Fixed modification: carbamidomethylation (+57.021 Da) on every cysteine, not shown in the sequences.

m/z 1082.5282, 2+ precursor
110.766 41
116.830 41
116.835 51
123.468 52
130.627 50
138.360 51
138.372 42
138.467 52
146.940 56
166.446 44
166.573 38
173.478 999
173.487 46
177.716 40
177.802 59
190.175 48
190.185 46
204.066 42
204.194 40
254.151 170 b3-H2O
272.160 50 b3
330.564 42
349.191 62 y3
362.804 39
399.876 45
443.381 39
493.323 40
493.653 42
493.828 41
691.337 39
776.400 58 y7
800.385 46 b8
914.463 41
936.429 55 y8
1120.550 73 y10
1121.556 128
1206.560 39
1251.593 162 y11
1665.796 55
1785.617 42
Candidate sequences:
  GTILDGDQIMALCAQDLMAK: good
Mods: only the fixed ones
Molecular formula: C90H154N24O31S3
Calculated monoisotopic mass: 2163.0374 Da
Precursor mass error: +2.1 ppm
Intensity explained: 21%
Bond coverage: 7 of 19
From protein: Phosphoglucosamine mutase (glmM, Q72CK1)
Location: 257-276
Organism: Nitratidesulfovibrio vulgaris
Observed mass: 2163.042 Da
Order not shown by the fragments: G1-I3, L4-Q8, A11-L12, A14-L17, M18-K20

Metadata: Species of origin: Nitratidesulfovibrio vulgaris str. Hildenborough. Conditions of this sample: strain: Hildenborough DSM 644; material: whole cell pellet; treatment: no sulfamethoxazole; dose: 0 µM; medium: hydrogen, acetate, sulfate; time: day 31, late stationary phase; extract: tryptic digest of crude extract. The peptides come from proteins digested with trypsin. Spectra were recorded on Orbitrap Fusion using HCD fragmentation.